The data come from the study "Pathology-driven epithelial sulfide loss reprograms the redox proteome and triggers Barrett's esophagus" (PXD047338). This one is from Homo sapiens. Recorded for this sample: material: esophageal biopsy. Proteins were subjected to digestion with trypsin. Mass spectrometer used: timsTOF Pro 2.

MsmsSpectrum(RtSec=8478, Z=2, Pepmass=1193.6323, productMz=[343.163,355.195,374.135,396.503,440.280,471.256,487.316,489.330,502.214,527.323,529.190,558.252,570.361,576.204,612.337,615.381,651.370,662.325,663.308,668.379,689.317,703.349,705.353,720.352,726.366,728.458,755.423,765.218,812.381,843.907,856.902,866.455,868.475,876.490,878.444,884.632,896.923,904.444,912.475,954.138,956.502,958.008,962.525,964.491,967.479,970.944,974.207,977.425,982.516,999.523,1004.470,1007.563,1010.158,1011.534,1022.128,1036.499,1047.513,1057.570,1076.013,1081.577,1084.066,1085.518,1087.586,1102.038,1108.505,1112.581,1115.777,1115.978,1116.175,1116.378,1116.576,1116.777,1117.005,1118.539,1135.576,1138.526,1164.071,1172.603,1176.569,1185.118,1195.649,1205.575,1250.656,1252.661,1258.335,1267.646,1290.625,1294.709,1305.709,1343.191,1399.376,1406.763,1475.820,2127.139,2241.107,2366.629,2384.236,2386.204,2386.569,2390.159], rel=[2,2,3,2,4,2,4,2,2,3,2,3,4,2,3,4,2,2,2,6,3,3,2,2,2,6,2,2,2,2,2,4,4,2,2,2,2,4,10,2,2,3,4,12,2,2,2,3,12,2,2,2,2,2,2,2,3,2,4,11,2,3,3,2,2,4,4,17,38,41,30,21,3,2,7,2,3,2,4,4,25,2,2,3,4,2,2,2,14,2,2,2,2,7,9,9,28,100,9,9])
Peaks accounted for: 487.316 y4, 615.381 y5 +Q, 728.458 y6 +I, 962.525 y8 +SM[+15.9949], 1305.709 y11 +LTE, 1475.820 y13 +AV, 440.280 b4, 982.516 b9, 1081.577 b10 +V, 2127.139 b19, 651.370 b6-NH3, 964.491 b9-H2O, 1406.763 b13-H2O, 1185.118 prec-NH3²⁺
Assignment: NVILEVNEAVLTESM[+15.9949]IQNLIK, probability 0.90
Mods: oxidation on M15
Chemical formula: C104H180N26O35S
Theoretical neutral mass: 2385.2825 Da
Precursor mass error: -13.6 ppm
Share of listed intensity explained: 14%
Bonds covered: 9 of 20
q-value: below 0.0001
Organism: Homo sapiens
Precursor neutral mass: 2385.250 Da